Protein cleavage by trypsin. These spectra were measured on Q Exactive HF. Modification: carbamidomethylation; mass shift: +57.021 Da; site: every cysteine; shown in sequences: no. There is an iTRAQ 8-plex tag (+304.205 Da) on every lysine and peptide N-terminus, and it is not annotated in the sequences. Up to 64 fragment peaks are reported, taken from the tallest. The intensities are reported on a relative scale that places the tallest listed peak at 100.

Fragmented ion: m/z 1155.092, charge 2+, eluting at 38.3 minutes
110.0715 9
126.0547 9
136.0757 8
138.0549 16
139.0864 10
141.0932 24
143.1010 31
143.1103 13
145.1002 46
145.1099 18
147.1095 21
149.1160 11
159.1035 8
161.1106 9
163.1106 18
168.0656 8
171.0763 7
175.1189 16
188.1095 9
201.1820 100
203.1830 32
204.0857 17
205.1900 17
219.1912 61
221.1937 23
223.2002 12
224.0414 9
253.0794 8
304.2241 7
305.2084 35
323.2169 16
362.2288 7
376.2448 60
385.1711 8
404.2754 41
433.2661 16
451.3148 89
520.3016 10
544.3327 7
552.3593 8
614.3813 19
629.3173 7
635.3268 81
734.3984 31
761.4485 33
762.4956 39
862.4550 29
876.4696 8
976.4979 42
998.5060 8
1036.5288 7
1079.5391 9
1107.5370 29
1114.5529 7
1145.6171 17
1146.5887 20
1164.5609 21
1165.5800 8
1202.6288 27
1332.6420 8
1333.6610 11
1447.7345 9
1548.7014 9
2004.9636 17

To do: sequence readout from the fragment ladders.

Precursor neutral mass is 2308.169 Da (m/z 1155.092, charge state 2+).

Start at 19.018 (water plus a proton) and follow the y series from the C-terminus:
y1 451.3148: +432.2970 = K(+304.21)
y2 614.3813: +163.0665 = Y
y3 761.4485: +147.0672 = F
y4 876.4696: +115.0211 = D
y(n) 1145.6171: +269.1475 = a gap, left open
y(n) 1202.6288: +57.0117 = G
y(n) 1333.6610: +131.0322 = M
Difference between MH+ and the last y ion: 975.52 = a gap, left open

Stepping through the b ions from the N-terminus, beginning from a proton (1.007):
b1 376.2448: +375.2375 = A with the terminal +304.21
b2 433.2661: +57.0213 = G
b3 520.3016: +87.0355 = S
b4 635.3268: +115.0252 = D
b5 734.3984: +99.0716 = V
b6 862.4550: +128.0566 = Q
b7 976.4979: +114.0429 = N
b8 1107.5370: +131.0391 = M
b9 1164.5609: +57.0239 = G
b11 1332.6420: +168.0811 = a gap that could be A + P
b13 1548.7014: +216.0594 = a gap that could be D + T, or E + S
The last b ion falls 742.46 short of MH+ minus water, which corresponds to a gap, left open

The complement of y 876.4696 lies 101.07 from b 1332.6420: T

Putting the steps together: AGSDVQNMG[gap 168.0811]TDFYK. This is not a full sequence.

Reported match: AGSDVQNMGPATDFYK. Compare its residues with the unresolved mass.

PA weighs 168.090, for the gap of 168.0811.
Its calculated mass is 2308.162 Da, and the precursor gives 2308.169.

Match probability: 99%
Explained peaks:
  136.0757 imm(Y)
  376.2448 b1
  385.1711 int(PATD)
  433.2661 b2
  451.3148 y1
  520.3016 b3
  614.3813 y2
  635.3268 b4
  734.3984 b5
  761.4485 y3
  862.4550 b6
  876.4696 y4
  976.4979 b7
  1079.5391 a8
  1107.5370 b8
  1145.6171 y7
  1146.5887 precursor-NH3 2+
  1164.5609 b9
  1202.6288 y8
  1332.6420 b11
  1333.6610 y9
  1447.7345 y10
  1548.7014 b13